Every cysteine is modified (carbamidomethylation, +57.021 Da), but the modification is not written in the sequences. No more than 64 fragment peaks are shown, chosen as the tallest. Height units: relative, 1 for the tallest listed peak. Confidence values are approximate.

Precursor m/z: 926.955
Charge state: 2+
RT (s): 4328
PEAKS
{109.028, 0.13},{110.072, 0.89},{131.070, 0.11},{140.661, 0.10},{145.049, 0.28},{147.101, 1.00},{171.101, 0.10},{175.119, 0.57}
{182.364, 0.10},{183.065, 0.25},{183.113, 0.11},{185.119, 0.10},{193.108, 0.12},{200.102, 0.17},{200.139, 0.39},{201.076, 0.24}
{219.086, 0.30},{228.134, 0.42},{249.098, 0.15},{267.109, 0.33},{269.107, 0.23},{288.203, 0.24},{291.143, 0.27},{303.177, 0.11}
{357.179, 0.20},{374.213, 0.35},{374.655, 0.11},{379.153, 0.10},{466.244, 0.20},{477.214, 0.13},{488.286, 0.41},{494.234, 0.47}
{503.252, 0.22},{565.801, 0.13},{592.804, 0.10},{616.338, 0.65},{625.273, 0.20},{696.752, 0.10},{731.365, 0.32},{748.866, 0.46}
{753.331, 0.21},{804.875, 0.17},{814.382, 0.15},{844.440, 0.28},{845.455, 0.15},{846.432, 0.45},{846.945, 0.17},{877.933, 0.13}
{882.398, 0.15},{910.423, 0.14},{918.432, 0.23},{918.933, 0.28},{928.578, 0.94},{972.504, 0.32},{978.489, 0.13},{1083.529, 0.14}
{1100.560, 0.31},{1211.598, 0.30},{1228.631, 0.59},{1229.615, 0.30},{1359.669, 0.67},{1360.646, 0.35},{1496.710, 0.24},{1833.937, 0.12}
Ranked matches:
#1 NLEHMQQQLDLEAQR - 0.99
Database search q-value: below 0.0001 | Neutral mass: 1851.895 Da
Matched peaks:
imm(H) 110.072
y1 175.119
internal AQ 200.102
a2 200.139
b2 228.134
internal EH-H2O 249.098
internal EH 267.109
internal HM 269.107
y2 303.177
b3 357.179
y3 374.213
b4-NH3 477.214
b4 494.234
y4 503.252
y5 616.338
b5 625.273
y6 731.365
y12²⁺ 748.866
b6 753.331
y13-NH3²⁺ 804.875
y7 844.440
precursor-NH3²⁺ 918.432
precursor-NH3²⁺ M+1 918.933
y8 972.504
y9-NH3 1083.529
y9 1100.560
y10-NH3 1211.598
y10 1228.631
y11 1359.669
y12 1496.710

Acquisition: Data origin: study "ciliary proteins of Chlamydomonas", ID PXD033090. Sample organism: Chlamydomonas reinhardtii. The sample: strain: 21gr (CC-1690, mt+); genotype: wild type; material: cilia. The protease used was trypsin. The peptide ions were fragmented by HCD; the mass spectrometer was Q Exactive HF.